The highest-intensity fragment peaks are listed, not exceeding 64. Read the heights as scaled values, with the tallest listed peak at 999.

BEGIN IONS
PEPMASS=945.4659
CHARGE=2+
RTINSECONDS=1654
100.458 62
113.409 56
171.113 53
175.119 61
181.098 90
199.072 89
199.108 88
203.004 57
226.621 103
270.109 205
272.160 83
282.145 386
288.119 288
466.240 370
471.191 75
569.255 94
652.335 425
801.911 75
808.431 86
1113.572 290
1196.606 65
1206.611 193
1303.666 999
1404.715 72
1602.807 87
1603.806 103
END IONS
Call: [+42.0106]-SSAPTTPPSVDKVDGFSR 90%
Mods: acetylation on the N-terminus; Monoisotopic mass: 1888.9167 Da; Error: +0.3 ppm; Source protein: Serine/threonine-protein phosphatase 2A 56 kDa regulatory subunit epsilon isoform (Ppp2r5e, Q61151); Residues: 2-19; Taxon: Mus musculus; Precursor neutral mass: 1888.917 Da
Interpreted peaks: 1303.666 -> y12 | 652.335 -> y12^2 | 282.145 -> internal PPS | 466.240 -> y4 | 288.119 -> b3 | 270.109 -> b3-18 | 1206.611 -> y11 | 1603.806 -> y15 M+1 | 569.255 -> b6-18 | 181.098 -> internal PT-18 | 199.072 -> b2-18 | 199.108 -> internal PT | 1602.807 -> y15 | 808.431 -> y7 | 801.911 -> y15^2 | 1404.715 -> y13 | 175.119 -> y1 | 171.113 -> internal PT-28

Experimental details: Origin (species): Mus musculus. Sample details: strain: NIH3T3; material: cell lysate; extract: biotinylated 20(S)-hydroxycholesterol probe pulldown. The proteins had been digested by trypsin. Ions fragmented via HCD.